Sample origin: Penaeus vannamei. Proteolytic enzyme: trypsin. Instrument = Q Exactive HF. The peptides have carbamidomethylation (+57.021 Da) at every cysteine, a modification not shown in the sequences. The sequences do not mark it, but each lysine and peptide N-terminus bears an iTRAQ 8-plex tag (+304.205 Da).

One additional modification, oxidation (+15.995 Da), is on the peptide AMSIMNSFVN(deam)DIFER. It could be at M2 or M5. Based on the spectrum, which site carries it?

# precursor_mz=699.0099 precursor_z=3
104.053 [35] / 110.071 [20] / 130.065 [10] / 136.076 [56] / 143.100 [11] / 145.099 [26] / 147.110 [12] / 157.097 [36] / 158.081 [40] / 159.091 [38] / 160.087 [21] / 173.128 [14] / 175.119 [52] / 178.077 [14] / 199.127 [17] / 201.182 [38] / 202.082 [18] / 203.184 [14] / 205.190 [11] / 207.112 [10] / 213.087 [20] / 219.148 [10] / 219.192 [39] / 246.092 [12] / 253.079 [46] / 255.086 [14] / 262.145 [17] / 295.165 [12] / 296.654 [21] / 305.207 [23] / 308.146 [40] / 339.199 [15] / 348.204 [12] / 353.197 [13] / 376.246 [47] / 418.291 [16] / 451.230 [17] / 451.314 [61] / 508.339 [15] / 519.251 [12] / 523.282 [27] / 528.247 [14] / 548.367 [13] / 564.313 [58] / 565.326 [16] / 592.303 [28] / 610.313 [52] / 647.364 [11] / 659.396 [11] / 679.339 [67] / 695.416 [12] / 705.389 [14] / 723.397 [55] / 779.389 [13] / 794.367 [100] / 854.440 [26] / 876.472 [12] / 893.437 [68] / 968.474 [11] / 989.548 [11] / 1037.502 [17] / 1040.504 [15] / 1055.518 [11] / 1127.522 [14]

The modification is assigned to M2: AM(ox)SIMNSFVN(deam)DIFER. The evidence from b2 at 523.282, b3 at 610.313 and b4 at 723.397 fits M2 and not M5.

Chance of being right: 0.99
What each peak is: 175.12 y1, 451.23 y3, 564.31 y4, 679.34 y5, 794.37 y6, 893.44 y7, 1040.50 y8, 1127.52 y9, 376.25 b1, 523.28 b2, 610.31 b3, 723.40 b4, 854.44 b5, 968.47 b6, 1055.52 b7, 592.30 b3-H2O, 705.39 b4-H2O, 1037.50 b7-H2O, 202.08 internal NS, 246.09 internal MN, 104.05 M immonium